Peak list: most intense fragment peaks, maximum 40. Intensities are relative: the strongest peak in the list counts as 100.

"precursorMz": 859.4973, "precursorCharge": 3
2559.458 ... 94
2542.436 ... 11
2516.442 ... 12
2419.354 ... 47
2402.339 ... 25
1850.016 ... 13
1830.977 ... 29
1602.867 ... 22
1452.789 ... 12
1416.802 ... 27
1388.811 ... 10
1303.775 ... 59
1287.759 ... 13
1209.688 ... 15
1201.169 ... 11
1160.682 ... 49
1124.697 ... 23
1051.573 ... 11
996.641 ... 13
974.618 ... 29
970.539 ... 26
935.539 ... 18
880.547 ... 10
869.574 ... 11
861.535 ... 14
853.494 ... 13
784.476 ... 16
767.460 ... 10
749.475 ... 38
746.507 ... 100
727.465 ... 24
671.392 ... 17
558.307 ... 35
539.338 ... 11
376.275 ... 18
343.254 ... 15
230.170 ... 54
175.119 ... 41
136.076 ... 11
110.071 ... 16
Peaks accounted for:
y1 +R	175.12
y4 +TLK[TMT6plex]	746.51
y5 +D	861.54
y6 +L	974.62
y8 +GE	1160.68
y10 +YE	1452.79
y14	1850.02
b1 +[TMT6plex]-I	343.25
b4 +IRD	727.47
b7 +GIV	996.64
b8 +Q	1124.70
b9 +Y	1287.76
b10 +E	1416.80
b12 +GE	1602.87
b14 +LD	1830.98
b5-NH3	767.46
b6-NH3	880.55
a10	1388.81
precursor-H2O^3	853.49
Imm-Y	136.08
tag ion	230.17
Potential peptides: {"[TMT6plex]-IIRDGIVQYEGELDTLK[TMT6plex]R": 0.99}
PTMs: a TMT 6/10/11-plex tag on the N-terminus and a TMT 6/10/11-plex tag on K17; Monoisotopic mass: 2575.4739 Da; Precursor mass error: -1.5 ppm; Intensity explained: 52%; Backbone bonds with an ion: 10 of 17; Protein match: Translation initiation factor IF-2 (infB, P65133); Measured neutral mass: 2575.470 Da; Order not fixed by the main ion series: I2-D4, G5-V7, G11-E12, T15-K17

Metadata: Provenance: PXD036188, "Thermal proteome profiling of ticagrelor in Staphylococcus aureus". Source species: Staphylococcus aureus. The sample: tmt mix: ticagrelor doses and temperatures (2D thermal proteome profiling). Proteins were cut into peptides with trypsin. Spectra were acquired on Q Exactive.